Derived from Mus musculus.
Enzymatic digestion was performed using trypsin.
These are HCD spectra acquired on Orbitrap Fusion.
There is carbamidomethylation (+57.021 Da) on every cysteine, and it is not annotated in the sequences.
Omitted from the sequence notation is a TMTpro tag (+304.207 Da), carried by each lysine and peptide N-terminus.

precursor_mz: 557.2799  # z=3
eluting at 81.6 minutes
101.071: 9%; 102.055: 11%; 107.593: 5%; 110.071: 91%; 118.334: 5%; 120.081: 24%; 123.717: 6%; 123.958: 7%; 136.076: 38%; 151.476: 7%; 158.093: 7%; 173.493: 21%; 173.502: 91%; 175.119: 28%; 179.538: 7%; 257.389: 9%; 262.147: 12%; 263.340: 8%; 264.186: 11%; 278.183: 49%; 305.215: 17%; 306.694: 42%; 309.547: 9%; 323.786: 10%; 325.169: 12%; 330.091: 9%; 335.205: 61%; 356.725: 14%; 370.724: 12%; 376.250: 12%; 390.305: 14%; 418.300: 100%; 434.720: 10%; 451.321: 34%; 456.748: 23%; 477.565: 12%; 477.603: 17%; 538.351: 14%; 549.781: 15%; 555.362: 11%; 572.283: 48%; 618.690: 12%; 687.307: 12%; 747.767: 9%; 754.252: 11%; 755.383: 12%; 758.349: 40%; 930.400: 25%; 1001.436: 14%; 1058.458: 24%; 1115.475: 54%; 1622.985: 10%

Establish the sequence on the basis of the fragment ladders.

Precursor m/z 557.2799, charge 3+, neutral mass 1668.818 Da.

y series (read from the C-terminus; start 19.018, water plus a proton):
y1 175.119: +156.101 = R
y? 572.283: +397.164 = residues left unassigned
y? 687.307: +115.024 = D
y? 758.349: +71.042 = A
y? 930.400: +172.051 = maybe D + G; order not shown
y? 1001.436: +71.036 = A
y? 1058.458: +57.022 = G
y? 1115.475: +57.017 = G
Difference between MH+ and the last y ion: 554.35 = maybe H + L/I, after taking off the terminal +304.21; order not shown

With a proton (1.007) as the starting point, the b ladder from the N-terminus reads:
b1 418.300: +417.293 = L/I with the terminal +304.21
b2 555.362: +137.062 = H

Combined: LHGGA<172.051>AD<397.164>R. These steps give only the mass of each gap. L stands for leucine or isoleucine, which have the same mass.

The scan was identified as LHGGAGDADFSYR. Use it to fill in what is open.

172.051: GD, 172.048 by calculation
397.164: FSY, 397.164 by calculation
Its calculated mass is 1668.818 Da, and the precursor gives 1668.818.

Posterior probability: 99%
Fragment annotation:
  175.119 y1
  572.283 y4
  687.307 y5
  758.349 y6
  930.400 y8
  1001.436 y9
  1058.458 y10
  1115.475 y11
  418.300 b1
  555.362 b2
  278.183 b2++
  306.694 b3++
  335.205 b4++
  370.724 b5++
  456.748 b7++
  549.781 b9++
  158.093 y1-NH3
  390.305 a1
  110.071 imm. H
  120.081 imm. F
  136.076 imm. Y
  305.215 tag ion